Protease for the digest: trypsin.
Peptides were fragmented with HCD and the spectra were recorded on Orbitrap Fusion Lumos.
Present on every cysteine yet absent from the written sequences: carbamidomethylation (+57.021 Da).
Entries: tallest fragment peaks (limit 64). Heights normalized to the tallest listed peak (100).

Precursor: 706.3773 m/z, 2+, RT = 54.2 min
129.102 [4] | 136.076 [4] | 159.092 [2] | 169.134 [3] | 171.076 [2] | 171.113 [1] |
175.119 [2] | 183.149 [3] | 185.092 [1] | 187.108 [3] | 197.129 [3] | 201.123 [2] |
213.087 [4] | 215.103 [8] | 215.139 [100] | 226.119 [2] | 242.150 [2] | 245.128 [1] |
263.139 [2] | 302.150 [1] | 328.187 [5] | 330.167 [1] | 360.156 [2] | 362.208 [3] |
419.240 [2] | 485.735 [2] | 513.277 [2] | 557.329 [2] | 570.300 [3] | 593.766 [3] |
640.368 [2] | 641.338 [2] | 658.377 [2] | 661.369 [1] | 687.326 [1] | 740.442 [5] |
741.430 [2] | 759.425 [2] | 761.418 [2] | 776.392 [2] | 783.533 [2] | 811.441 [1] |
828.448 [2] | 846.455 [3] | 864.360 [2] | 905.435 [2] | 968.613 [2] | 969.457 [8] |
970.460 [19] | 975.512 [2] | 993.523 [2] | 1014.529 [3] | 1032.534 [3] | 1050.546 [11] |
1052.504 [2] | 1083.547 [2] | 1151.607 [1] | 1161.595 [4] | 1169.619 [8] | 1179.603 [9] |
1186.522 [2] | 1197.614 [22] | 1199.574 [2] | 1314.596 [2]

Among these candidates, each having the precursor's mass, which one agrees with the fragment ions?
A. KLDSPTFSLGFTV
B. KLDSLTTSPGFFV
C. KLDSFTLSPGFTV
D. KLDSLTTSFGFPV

D, KLDSLTTSFGFPV.

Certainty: confident, 99%
Matched peaks: {"197.129": "y2-18", "201.123": "internal SL", "215.139": "y2", "245.128": "internal FP", "302.150": "internal GFP", "362.208": "y3", "557.329": "b5", "640.368": "b6-18", "658.377": "b6", "759.425": "b7", "828.448": "b8-18", "846.455": "b8", "975.512": "b9-18", "993.523": "b9", "1032.534": "b10-18", "1050.546": "b10", "1169.619": "a11", "1179.603": "b11-18", "1197.614": "b11"}